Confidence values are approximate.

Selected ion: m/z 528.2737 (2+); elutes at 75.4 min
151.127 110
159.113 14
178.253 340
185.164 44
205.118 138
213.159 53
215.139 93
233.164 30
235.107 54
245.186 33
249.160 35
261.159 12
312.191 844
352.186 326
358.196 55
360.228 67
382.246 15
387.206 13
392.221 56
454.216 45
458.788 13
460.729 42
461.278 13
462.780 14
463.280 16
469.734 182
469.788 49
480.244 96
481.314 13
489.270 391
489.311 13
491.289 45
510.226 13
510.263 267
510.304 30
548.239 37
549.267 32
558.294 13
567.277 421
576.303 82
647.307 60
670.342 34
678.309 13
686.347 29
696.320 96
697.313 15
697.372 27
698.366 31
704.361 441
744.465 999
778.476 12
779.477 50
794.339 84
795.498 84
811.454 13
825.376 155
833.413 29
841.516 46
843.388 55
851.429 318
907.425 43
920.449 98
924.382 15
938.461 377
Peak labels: 205.118 y2; 352.186 y3; 480.244 y4; 567.277 y5; 696.320 y6; 843.388 y7; 213.159 b2; 360.228 b3; 489.270 b4; 576.303 b5; 704.361 b6; 851.429 b7; 938.461 b8; 549.267 y5-H2O; 678.309 y6-H2O; 825.376 y7-H2O; 558.294 b5-H2O; 686.347 b6-H2O; 833.413 b7-H2O; 920.449 b8-H2O; 185.164 a2; 461.278 a4; 235.107 int FS
Ranking: {"VLFESQFSV": "99%"}
Modified residues: none
Molecular formula: C50H74N10O15
Calculated monoisotopic mass: 1054.5335 Da
Explained intensity: 46%
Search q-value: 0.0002
Species: Homo sapiens
Neutral mass: 1054.533 Da
Residues whose order the peaks leave open: V1-L2
Looks chimeric with: FLEKLLPPV/2 at m/z 528.33, with 215.139 y2; 261.159 b2; 312.191 y3; 744.465 b6; 795.498 y7; 841.516 b7

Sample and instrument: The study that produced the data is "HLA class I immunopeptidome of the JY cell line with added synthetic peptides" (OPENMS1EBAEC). The origin of the sample is Homo sapiens. Sample details: strain: JY cell line. These are peptides measured without any protease digest. Fragment ions were generated by CID.